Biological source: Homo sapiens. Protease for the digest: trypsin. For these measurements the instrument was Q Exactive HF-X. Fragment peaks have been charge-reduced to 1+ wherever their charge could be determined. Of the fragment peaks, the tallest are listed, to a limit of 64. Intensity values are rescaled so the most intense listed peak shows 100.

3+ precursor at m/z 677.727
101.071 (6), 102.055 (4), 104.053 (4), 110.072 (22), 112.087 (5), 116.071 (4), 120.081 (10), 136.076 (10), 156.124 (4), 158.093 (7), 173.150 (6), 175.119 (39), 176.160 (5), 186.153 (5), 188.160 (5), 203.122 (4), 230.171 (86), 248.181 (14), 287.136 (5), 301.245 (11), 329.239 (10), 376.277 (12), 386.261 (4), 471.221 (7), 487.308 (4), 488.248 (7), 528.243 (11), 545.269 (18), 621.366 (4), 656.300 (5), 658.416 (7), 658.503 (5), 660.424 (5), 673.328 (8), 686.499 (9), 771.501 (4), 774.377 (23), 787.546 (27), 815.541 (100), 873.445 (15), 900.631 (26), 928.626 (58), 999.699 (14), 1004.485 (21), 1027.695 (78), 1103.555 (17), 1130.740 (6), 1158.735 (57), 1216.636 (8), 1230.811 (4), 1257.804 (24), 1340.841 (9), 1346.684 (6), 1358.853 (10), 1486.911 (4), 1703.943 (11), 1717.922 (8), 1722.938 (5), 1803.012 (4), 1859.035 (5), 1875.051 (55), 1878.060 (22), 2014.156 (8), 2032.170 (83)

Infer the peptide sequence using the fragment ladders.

Precursor record: m/z 677.727 | charge 3+ | neutral mass 2030.159 Da.

y series, read from the C-terminus, beginning at water plus a proton (19.018):
y1 175.119: +156.101 = R
y 488.248: +313.129 = unidentified residues
y 545.269: +57.021 = G
y 673.328: +128.059 = Q
y 774.377: +101.049 = T
y 873.445: +99.068 = V
y 1004.485: +131.040 = M
y 1103.555: +99.070 = V
y 1216.636: +113.081 = L/I
Between the last y ion and the whole peptide (MH+): 814.53 = unidentified residues

From the N-terminus, the b series, with one proton (1.007) as its origin:
b1 329.239: +328.232 = V with the terminal +229.16
b2 686.499: +357.260 = K(+229.16)
b3 815.541: +129.042 = E
b4 928.626: +113.085 = L/I
b5 1027.695: +99.069 = V
b6 1158.735: +131.040 = M
b7 1257.804: +99.069 = V
b8 1358.853: +101.049 = T
b9 1486.911: +128.058 = Q

Reading, N- to C-terminus: (+229.16)-VK(+229.16)ELVMVTQG[313.129]R (unresolved stretches are given as masses). L stands for leucine or isoleucine, which have the same mass.

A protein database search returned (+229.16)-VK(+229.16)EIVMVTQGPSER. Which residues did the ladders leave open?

The gap of 313.129 is PSE, calculated 313.127.
Peptide mass: 2030.160 Da (calculated).

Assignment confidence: confident, 99%
Ion assignments: {"815.541": "b3", "230.171": "whole tag", "1027.695": "b5", "928.626": "b4", "1158.735": "b6", "175.119": "y1", "787.546": "a3", "900.631": "a4", "1257.804": "b7", "774.377": "y7", "1004.485": "y9", "545.269": "y5", "1103.555": "y10", "873.445": "y8", "999.699": "a5", "528.243": "y5-NH3", "301.245": "a1", "329.239": "b1", "1358.853": "b8", "686.499": "b2", "1340.841": "b8-H2O", "673.328": "y6", "1216.636": "y11", "471.221": "y4-NH3", "488.248": "y4", "158.093": "y1-NH3", "101.071": "Imm-Q", "1130.740": "a6", "656.300": "y6-NH3", "112.087": "Imm-R-NH3", "287.136": "y2-NH3", "658.503": "a2", "102.055": "Imm-E", "1486.911": "b9", "104.053": "Imm-M", "487.308": "internal K(+229.16)E"}